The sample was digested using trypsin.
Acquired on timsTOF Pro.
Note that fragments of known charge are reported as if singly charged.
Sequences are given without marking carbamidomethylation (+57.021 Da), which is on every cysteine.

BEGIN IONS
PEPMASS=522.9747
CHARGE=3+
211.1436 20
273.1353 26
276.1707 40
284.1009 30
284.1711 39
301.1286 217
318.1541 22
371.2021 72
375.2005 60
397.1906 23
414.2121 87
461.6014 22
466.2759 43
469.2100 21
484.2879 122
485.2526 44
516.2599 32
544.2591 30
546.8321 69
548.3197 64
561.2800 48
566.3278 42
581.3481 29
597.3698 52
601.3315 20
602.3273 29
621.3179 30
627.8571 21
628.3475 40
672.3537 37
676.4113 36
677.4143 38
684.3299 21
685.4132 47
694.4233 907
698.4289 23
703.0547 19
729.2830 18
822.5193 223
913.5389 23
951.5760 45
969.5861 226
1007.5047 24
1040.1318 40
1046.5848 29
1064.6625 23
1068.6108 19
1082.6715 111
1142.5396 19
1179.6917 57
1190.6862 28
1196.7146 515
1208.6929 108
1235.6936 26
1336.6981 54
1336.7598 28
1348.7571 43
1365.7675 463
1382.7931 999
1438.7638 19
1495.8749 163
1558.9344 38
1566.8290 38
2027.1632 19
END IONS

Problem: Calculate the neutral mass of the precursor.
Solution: Evaluating 3 × (m/z − 1.00728) gives 1565.902 Da.

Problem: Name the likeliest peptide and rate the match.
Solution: ALWNIFKPLISHK
Probability correct: 99%

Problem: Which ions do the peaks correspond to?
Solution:
284.1711,y(2)
484.2879,y(4)
597.3698,y(5)
694.4233,y(6)
822.5193,y(7)
969.5861,y(8)
1082.6715,y(9)
1382.7931,y(11)
461.6014,y(11)+++
1495.8749,y(12)
485.2526,b(4)
1196.7146,b(10)
466.2759,y(4)-H2O
676.4113,y(6)-H2O
951.5760,y(8)-H2O
1064.6625,y(9)-H2O
1365.7675,y(11)-NH3
1179.6917,b(10)-NH3
211.1436,PL internal
273.1353,WN-CO internal
276.1707,FK internal
301.1286,WN internal
375.2005,NIF internal
414.2121,LWN internal
548.3197,PLISH internal
561.2800,WNIF internal